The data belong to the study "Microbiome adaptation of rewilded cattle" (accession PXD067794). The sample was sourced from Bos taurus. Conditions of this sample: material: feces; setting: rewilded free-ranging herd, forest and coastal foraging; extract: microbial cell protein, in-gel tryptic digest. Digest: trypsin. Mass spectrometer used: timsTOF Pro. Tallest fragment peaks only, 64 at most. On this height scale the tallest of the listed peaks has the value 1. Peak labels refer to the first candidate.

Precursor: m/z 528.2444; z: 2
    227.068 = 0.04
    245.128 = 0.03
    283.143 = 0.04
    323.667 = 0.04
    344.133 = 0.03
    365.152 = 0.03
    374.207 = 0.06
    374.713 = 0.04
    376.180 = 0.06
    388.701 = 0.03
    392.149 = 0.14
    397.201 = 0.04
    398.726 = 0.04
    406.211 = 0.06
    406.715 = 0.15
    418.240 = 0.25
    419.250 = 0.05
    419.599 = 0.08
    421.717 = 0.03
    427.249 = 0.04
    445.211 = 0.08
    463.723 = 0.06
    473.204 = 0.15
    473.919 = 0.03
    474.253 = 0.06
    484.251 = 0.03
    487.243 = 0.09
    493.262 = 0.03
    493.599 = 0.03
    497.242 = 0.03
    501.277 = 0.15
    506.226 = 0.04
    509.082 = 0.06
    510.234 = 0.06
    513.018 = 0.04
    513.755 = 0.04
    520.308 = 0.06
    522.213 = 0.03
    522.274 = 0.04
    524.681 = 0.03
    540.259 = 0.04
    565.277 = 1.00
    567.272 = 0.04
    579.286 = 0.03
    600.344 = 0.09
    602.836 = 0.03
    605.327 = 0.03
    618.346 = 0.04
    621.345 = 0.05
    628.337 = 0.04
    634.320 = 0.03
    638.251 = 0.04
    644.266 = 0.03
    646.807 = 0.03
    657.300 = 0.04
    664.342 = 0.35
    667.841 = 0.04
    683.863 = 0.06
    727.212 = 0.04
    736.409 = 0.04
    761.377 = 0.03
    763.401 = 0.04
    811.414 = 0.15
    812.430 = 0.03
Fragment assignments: 418.240 y4+, 565.277 y5+, 283.143 y5++, 664.342 y6+, 811.414 y7+, 406.211 y7++, 463.723 y8++, 392.149 b3+, 638.251 b5+, 501.277 y5-CH4SO+, 600.344 y6-CH4SO+, 323.667 y6-H2O++, 397.201 y7-H2O++, 227.068 b2-H2O+, 473.204 b4-H2O+
Match: EDFVM(+15.99)TAAR (near certain)
Chemical formula: C44H70N12O16S; Error: -1.0 ppm; Intensity explained: 54%; Source protein: Peptidase S1 domain-containing protein (LOC509956, E1BAD2); Position in protein: 56-64; Species: Bos taurus; Order taken from the database: T6-R9